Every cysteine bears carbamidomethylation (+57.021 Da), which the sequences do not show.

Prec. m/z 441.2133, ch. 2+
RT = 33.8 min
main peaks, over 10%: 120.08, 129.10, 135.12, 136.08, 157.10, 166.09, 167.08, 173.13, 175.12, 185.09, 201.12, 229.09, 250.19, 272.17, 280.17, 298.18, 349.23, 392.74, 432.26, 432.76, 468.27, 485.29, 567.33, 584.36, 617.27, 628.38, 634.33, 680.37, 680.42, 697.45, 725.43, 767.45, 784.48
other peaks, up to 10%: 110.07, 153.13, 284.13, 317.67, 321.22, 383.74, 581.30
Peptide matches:
- GGNMKEVF (0.50)
Peak identities: F immonium 120.08, y1 166.09, b3 229.09, b6 617.27

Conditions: The sample analysed here came from Mus musculus. Sample conditions: treatment: pulsed SILAC heavy lysine diet. The enzyme used for digestion was trypsin. Peptide fragmentation: HCD.